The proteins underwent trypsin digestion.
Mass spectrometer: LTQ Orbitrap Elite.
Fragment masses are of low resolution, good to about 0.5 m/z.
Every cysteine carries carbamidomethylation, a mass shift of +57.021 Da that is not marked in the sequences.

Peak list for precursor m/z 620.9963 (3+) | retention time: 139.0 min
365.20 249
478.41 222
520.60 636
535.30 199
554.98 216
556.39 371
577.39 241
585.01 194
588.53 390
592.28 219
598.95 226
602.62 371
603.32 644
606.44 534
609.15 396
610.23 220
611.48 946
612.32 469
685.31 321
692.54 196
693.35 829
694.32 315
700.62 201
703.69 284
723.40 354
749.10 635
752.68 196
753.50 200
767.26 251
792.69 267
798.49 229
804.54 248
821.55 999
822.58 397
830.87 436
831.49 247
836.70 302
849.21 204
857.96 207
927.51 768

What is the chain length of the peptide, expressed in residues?
Peptide length = 16 residues.

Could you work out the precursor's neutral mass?
1859.967 Da, i.e. (m/z − 1.00728) × 3.

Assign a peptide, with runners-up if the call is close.
TVQNLEIELQSQLSMK
Estimated confidence: almost certain, 99%

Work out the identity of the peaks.
365.20 = y_3, 478.41 = y_4, 556.39 = b_5, 585.01 = b_10++, 606.44 = y_5, 685.31 = b_6, 692.54 = b_12++, 693.35 = y_6, 694.32 = y_6 M+1, 749.10 = b_13++, 767.26 = y_13++, 792.69 = b_14++, 798.49 = b_7, 821.55 = y_7, 822.58 = y_7 M+1, 830.87 = y_14++, 849.21 = b_15-H2O++, 857.96 = b_15++, 927.51 = b_8